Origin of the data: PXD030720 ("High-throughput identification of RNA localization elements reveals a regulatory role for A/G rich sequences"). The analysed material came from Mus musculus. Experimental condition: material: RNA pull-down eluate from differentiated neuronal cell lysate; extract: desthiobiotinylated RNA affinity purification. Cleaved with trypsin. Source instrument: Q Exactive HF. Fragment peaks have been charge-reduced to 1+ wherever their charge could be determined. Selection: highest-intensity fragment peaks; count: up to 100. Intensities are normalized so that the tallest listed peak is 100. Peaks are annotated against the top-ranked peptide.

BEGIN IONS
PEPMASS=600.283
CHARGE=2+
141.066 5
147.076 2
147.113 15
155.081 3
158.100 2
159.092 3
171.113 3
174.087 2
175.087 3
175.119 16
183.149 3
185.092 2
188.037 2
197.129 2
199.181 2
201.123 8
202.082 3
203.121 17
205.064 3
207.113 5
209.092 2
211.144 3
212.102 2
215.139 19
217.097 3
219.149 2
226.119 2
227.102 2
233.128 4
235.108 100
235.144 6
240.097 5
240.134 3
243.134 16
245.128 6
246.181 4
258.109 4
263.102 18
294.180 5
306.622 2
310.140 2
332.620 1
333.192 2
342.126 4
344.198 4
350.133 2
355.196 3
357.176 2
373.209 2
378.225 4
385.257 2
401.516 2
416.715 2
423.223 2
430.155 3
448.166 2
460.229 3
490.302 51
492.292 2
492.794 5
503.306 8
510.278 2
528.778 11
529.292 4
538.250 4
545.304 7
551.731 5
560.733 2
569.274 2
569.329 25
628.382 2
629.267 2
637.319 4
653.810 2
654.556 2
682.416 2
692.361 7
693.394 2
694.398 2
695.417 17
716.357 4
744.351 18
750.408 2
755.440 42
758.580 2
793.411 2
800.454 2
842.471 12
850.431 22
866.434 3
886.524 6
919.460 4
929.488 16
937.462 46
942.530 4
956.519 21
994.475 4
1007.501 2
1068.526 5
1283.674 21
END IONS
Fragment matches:
147.113: y1
246.181: y2
490.302: y4
692.361: y6
793.411: y7
850.431: y8
937.462: y9
263.102: b2
350.133: b3
416.715: y8-H2O++
919.460: y9-H2O
460.229: y9-H2O++
235.108: a2
344.198: int. PFV
Candidate peptides:
* DFSGTSDPFVK, 99%
Monoisotopic mass: 1198.5506 Da | Backbone bonds with an ion: 7 of 10 | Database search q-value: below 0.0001 | Source protein: Synaptotagmin-7 (Syt7, Q9R0N7) | Organism: Mus musculus | Order not shown by the fragments: D1-F2, S6-D7, P8-F9